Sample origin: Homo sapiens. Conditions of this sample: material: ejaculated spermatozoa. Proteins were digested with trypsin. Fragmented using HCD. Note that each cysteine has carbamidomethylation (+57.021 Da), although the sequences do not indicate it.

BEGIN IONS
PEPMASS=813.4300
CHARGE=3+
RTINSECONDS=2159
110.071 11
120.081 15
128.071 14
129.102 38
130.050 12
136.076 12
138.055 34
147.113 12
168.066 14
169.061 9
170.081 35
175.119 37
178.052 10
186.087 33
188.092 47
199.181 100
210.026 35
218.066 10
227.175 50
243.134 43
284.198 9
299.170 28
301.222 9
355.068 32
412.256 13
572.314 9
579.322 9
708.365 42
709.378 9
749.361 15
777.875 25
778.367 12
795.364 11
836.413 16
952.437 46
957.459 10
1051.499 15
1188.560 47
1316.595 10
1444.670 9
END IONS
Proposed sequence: ILGQIELVQQQHVEDEEKFR
Confidence: 99%
Could also be: nothing close
Modifications: none
Explained intensity: 60%
Cleavages seen: 12 of 19
Protein match: Dynein axonemal heavy chain 1 (DNAH1, Q9P2D7)
Residues: 920-939
Order not shown by the fragments: E6-L7, V8-Q9, E14-D15, E17-F19
Peak identities: y1 175.119 | y4 579.322 | y5 708.365 | y7 952.437 | y8 1051.499 | y9 1188.560 | y11 1444.670 | y13++ 836.413 | y15++ 957.459 | b2 227.175 | b3 284.198 | b4 412.256 | y12-H2O++ 777.875 | y12-NH3++ 778.367 | a2 199.181 | internal-GQ 186.087 | internal-IE 243.134 | internal-LGQ 299.170 | immonium H 110.071 | immonium F 120.081